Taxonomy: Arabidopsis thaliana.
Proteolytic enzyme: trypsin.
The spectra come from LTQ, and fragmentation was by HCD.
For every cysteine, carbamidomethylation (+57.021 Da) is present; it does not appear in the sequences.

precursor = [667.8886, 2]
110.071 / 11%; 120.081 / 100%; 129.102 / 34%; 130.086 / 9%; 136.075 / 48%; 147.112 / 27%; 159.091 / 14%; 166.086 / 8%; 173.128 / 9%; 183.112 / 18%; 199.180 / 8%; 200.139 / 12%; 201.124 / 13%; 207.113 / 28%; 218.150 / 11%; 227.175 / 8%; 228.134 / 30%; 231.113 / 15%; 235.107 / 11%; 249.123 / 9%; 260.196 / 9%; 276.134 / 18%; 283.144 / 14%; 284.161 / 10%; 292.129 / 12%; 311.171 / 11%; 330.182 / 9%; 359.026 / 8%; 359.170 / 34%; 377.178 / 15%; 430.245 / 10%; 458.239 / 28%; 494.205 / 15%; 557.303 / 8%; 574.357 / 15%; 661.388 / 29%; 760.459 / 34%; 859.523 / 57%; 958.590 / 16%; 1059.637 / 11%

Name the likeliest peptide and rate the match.
GAFTVVVSGGSLIK
Confidence in the match: 0.99

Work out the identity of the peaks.
120.081,Imm-F
859.523,y9
129.102,y1-18
760.459,y8
359.170,b4-18
661.388,y7
458.239,b5-18
147.112,y1
183.112,int. TV-18
276.134,b3
958.590,y10
231.113,int. FT-18
574.357,y6
377.178,b4
201.124,int. TV
1059.637,y11
130.086,y1-17
260.196,y2
173.128,int. TV-28
249.123,int. FT
199.180,int. LI-28
557.303,b6-18
227.175,int. LI

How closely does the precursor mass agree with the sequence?
The deviation from the calculated m/z of 667.8876 is +1.6 ppm.